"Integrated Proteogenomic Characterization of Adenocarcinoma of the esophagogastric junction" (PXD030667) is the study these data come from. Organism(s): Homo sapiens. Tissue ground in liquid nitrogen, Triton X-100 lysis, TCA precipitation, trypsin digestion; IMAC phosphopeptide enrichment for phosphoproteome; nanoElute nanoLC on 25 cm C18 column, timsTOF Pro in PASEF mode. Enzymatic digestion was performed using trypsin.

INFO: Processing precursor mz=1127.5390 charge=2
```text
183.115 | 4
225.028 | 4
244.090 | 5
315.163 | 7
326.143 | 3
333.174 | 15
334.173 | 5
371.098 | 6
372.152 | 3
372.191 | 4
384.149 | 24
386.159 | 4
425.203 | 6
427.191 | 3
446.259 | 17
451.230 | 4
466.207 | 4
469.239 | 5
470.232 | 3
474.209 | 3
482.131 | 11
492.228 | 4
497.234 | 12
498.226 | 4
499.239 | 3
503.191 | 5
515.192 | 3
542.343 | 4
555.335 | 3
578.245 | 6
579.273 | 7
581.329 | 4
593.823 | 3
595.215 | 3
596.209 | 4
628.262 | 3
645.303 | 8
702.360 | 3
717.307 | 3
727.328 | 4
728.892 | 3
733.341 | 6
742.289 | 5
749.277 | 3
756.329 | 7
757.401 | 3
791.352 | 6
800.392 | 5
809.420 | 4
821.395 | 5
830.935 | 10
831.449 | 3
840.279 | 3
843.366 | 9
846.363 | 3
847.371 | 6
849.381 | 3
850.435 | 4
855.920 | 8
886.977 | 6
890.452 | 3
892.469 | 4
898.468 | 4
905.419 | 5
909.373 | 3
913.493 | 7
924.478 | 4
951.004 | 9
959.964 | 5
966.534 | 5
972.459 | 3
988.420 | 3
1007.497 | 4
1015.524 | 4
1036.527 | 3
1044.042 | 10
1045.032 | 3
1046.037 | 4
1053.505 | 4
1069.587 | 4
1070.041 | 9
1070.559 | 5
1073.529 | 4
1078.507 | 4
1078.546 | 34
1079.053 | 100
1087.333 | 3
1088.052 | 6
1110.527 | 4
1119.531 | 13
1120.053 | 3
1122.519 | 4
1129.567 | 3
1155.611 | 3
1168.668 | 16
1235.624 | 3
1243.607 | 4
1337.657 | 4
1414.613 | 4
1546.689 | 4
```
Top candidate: S(+79.97)GEQIFTQDVRPEQLLEGK (confidence 99%)
Mods: phosphorylation on S1 | Molecular formula: C94H153N26O36P | Calculated monoisotopic mass: 2253.0678 Da | Precursor mass error: -1.9 ppm | Bonds covered: 11 of 18 | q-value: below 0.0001 | Protein match: Caskin-2 (CASKIN2, Q8WXE0) | Taxon: Homo sapiens | Order not shown by the fragments: T7-D9, P12-L15, E17-K19
What each peak is: 225.028 is b2, 315.163 is y3-H2O, 333.174 is y3, 384.149 is b4-H3PO4, 446.259 is y4, 482.131 is b4, 497.234 is b5-H3PO4, 581.329 is int(PEQLL), 595.215 is b5, 742.289 is b6, 855.920 is b15-H3PO4²⁺, 886.977 is y15²⁺, 913.493 is y8, 951.004 is y16²⁺, 988.420 is b9-H3PO4, 1015.524 is y17²⁺, 1044.042 is y18²⁺, 1069.587 is y9, 1078.546 is p-H3PO4²⁺, 1168.668 is y10, 1243.607 is b11-H3PO4